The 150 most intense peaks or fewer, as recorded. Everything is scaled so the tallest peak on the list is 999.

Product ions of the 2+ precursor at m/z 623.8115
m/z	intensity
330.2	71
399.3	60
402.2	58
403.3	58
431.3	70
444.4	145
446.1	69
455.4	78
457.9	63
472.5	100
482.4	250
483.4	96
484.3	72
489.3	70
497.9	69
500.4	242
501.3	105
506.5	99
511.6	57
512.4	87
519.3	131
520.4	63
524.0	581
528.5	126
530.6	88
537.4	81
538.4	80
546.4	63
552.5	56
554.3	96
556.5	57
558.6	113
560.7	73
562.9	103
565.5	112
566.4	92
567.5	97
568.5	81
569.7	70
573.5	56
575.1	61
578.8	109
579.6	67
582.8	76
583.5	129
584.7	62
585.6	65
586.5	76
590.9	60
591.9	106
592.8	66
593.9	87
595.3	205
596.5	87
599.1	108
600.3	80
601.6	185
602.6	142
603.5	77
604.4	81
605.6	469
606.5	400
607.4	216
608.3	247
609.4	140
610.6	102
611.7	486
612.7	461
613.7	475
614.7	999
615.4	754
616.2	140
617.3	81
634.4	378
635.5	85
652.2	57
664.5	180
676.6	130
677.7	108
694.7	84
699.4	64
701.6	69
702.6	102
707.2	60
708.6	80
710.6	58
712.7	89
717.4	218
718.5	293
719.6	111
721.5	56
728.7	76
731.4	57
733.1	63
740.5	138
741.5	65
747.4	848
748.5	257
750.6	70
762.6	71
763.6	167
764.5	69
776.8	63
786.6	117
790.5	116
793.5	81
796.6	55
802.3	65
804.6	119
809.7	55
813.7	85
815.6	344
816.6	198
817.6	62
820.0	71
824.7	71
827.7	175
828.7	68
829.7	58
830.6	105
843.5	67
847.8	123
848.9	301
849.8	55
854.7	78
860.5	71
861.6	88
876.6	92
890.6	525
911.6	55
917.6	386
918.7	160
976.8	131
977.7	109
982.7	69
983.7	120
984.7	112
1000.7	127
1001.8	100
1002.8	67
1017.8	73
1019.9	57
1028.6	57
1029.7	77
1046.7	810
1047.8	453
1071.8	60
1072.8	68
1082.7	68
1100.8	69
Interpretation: TVEGILDNEEK
ID confidence: confident, 99%
Mods: none
Molecular formula: C52H87N13O22
Theoretical neutral mass: 1245.6089 Da
Bonds covered: 6 of 10
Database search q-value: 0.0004
Precursor neutral mass: 1245.608 Da
Marked peaks:
330.2 b3
482.4 b5-H2O
483.4 b5-H2O isotope
500.4 b5
519.3 y4
524.0 y9++
614.7 p-H2O++
634.4 y5
635.5 y5 isotope
710.6 b7-H2O
747.4 y6
748.5 y6 isotope
843.5 y7-NH3
860.5 y7
917.6 y8
918.7 y8 isotope
1028.6 y9-H2O
1046.7 y9
1047.8 y9 isotope
1082.7 b10-H2O

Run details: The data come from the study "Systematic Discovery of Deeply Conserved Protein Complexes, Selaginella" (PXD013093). Species sampled: Selaginella moellendorffii. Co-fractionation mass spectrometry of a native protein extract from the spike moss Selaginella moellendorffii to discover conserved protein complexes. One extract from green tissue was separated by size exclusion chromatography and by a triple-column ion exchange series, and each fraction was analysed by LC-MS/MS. Sample details: run type: fraction series; material: green tissue; extract: native protein extract, size exclusion chromatography; fraction: SEC fraction 05. The enzyme used for digestion was trypsin. The mass spectrometer used for acquisition was Orbitrap Fusion Lumos. Fragment masses are of low resolution, good to about 0.5 m/z.